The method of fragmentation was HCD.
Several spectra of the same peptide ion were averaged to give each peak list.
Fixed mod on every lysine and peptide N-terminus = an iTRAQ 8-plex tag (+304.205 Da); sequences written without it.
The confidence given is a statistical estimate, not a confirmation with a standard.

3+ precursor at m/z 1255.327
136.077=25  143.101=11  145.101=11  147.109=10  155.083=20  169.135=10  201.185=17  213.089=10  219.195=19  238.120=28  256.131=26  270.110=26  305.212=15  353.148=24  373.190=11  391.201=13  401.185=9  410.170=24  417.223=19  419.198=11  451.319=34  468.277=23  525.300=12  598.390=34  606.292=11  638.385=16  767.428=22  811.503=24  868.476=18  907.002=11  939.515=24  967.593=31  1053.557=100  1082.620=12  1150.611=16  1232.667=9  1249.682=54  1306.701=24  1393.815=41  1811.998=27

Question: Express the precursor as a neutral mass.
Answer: The neutral mass is 3762.959 Da, from (m/z − 1.00728) × 3.

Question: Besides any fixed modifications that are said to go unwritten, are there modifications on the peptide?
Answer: No modification to report.

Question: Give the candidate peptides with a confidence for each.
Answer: YGLETANPVGPDGTYLPGTYPTLDGVNVFK [99%]

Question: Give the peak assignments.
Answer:
451.319 → y1
598.390 → y2
811.503 → y4
967.593 → y6
1082.620 → y7
1393.815 → y10
1811.998 → y14
468.277 → b1
525.300 → b2
638.385 → b3
767.428 → b4
868.476 → b5
939.515 → b6
1053.557 → b7
1150.611 → b8
1249.682 → b9
1306.701 → b10
155.083 → internal GP
213.089 → internal PD
238.120 → internal PGT-H2O
256.131 → internal PGT
270.110 → internal GPD
419.198 → internal PGTY
136.077 → immonium Y
305.212 → tag ion

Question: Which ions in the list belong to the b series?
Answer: b1, b2, b3, b4, b5, b6, b7, b8, b9 and b10.

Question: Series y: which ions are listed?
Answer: y1, y2, y4, y6, y7, y10 and y14.

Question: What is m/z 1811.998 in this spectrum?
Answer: The peak at m/z 1811.998 is the ion y14, which here means the last 14 residues (PGTYPTLDGVNVFK), charge 1+.